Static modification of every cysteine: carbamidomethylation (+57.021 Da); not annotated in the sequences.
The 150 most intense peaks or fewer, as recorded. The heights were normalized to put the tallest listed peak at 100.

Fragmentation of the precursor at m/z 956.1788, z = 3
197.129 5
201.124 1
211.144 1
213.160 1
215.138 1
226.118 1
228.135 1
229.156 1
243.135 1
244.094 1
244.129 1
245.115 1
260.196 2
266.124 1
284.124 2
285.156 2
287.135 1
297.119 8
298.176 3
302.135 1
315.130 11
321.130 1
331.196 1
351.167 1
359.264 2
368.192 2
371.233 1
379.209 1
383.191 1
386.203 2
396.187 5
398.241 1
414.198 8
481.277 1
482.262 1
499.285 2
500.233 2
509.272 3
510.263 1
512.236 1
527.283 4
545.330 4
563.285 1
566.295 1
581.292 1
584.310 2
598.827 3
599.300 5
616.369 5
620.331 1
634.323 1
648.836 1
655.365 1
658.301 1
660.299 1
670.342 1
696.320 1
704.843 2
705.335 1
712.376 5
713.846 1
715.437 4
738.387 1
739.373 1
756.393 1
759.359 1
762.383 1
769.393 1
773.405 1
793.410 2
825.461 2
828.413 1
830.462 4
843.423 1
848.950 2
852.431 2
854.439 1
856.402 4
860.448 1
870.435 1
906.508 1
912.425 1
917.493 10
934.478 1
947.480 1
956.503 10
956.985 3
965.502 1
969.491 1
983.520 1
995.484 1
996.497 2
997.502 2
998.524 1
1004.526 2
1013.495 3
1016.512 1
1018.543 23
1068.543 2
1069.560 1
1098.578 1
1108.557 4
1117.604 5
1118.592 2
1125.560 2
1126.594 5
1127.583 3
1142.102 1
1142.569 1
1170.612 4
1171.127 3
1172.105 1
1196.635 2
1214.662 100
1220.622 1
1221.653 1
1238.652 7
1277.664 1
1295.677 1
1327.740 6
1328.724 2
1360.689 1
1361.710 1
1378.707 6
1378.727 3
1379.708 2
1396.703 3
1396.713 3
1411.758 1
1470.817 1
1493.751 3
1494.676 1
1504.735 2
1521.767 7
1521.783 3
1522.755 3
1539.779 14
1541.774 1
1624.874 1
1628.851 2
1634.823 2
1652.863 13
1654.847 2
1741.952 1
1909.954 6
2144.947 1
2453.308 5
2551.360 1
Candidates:
1. EGQVIGYLHQLGTE[Methyl]LPVTSDVAGEVLK [strong]
PTMs: methylation on E14; Molecular formula: C128H208N32O42; Mass error: +0.8 ppm; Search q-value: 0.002; Precursor neutral mass: 2865.515 Da
Ion assignments: 260.20 (y2), 359.26 (y3), 545.33 (y5), 616.37 (y6), 715.44 (y7), 830.46 (y8), 917.49 (y9), 1018.54 (y10), 1117.60 (y11), 1214.66 (y12), 1327.74 (y13), 1470.82 (y14), 1628.85 (y16), 1741.95 (y17), 1142.10 (y21++), 1170.61 (y22++), 2453.31 (y23), 315.13 (b3), 414.20 (b4), 527.28 (b5), 584.31 (b6), 860.45 (b8), 997.50 (b9), 1125.56 (b10), 563.29 (b10++), 1238.65 (b11), 1295.68 (b12), 1396.71 (b13), 1539.78 (b14), 1652.86 (b15), 1360.69 (b26++), 1196.64 (y12-H2O), 598.83 (y12-H2O++), 655.37 (y13-H2O++), 297.12 (b3-H2O), 396.19 (b4-H2O), 509.27 (b5-H2O), 510.26 (b5-NH3), 566.30 (b6-H2O), 843.42 (b8-NH3), 1108.56 (b10-NH3), 1220.62 (b11-H2O), 1277.66 (b12-H2O), 1378.71 (b13-H2O), 1521.77 (b14-H2O), 287.14 (a3), 386.20 (a4), 499.29 (a5), 1624.87 (a15), 197.13 (int(PV)), 201.12 (int(VT)), 211.14 (int(LP)), 213.16 (int(VI)), 228.14 (int(QV)), 245.12 (int(TE[Methyl])), 266.12 (int(HQ)), 284.12 (int(GTE[Methyl]-H2O)), 285.16 (int(GQV)), 298.18 (int(PVT)), 302.14 (int(GTE[Methyl])), 379.21 (int(LHQ)), 398.24 (int(GQVI)), 500.23 (int(PVTSD)), 599.30 (int(PVTSDV)), 1379.71 (b13-H2O isotope)

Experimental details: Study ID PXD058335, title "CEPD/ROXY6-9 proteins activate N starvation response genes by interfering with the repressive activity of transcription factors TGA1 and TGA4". Origin (species): Arabidopsis thaliana. The sample: strain: Col-0; material: root; treatment: biotin 150 µM, 1 h; extract: streptavidin pull-down of biotinylated proteins. Protein cleavage by trypsin. Source instrument: Q Exactive HF. Fragment peaks have been charge-reduced to 1+ wherever their charge could be determined.